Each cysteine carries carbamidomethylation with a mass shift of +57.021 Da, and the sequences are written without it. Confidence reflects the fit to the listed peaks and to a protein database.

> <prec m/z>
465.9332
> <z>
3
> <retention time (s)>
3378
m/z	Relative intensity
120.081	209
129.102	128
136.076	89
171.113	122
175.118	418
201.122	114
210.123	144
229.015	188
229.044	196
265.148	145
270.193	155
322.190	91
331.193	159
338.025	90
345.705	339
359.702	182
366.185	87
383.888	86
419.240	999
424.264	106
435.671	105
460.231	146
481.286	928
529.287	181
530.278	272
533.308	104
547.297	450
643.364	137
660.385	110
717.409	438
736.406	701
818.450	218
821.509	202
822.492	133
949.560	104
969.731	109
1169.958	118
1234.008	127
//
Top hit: RLPGGPTGLQPFR
Estimated confidence: secure, 99%
Modified residues: none; Elemental formula: C63H102N20O16; Theoretical neutral mass: 1394.7783 Da; Precursor mass error: -0.4 ppm; Cleavages seen: 10 of 12; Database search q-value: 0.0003; Protein: Kelch repeat and BTB domain-containing protein 11 (KBTBD11, O94819); Measured neutral mass: 1394.778 Da; Peptide ends: one end was not made by the enzyme; Order not fixed by the main ion series: R1-L2, P3-G4
Ion assignments: 175.118 y1+ +R, 322.190 y2+ +F, 419.240 y3+ +P, 210.123 y3++, 547.297 y4+ +Q, 660.385 y5+ +L, 717.409 y6+ +G, 818.450 y7+ +T, 270.193 b2+ +RL, 424.264 b4+ +PG, 481.286 b5+ +G, 736.406 b8+ +PTG, 530.278 y4-NH3+, 643.364 y5-NH3+, 331.193 b7-H2O++, 359.702 b8-H2O++, 529.287 b11-NH3++, 171.113 GL internal, 120.081 immonium F

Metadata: Organism(s): Homo sapiens. Sample details: material: frontal cortex; clinical group: Alzheimer's disease. The proteins had been digested by trypsin. The instrument in this experiment was Orbitrap Eclipse; ions were fragmented by HCD.